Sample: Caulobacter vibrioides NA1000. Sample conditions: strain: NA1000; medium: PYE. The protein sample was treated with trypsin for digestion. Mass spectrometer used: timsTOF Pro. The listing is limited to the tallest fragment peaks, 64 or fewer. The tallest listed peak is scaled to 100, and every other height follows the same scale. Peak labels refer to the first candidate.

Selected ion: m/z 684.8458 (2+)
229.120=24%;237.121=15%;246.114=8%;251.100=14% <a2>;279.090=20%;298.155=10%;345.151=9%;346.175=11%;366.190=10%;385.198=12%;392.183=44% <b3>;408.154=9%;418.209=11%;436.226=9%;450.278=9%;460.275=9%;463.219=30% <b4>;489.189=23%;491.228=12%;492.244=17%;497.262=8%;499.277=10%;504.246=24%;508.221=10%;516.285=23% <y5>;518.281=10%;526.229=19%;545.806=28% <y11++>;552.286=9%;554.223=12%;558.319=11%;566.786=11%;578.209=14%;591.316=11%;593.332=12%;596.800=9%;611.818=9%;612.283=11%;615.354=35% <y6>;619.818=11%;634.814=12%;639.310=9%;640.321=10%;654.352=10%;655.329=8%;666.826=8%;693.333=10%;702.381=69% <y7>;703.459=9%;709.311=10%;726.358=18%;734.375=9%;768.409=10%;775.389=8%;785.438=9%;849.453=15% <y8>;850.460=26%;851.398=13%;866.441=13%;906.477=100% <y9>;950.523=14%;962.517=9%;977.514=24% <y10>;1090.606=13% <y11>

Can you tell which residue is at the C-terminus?
Arginine, written R.

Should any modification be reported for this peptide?
The answer is no.

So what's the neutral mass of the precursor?
In daltons, 1367.677, from (m/z − 1.00728) × 2.

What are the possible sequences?
1) YDLAGFSVGAVNR: 0.99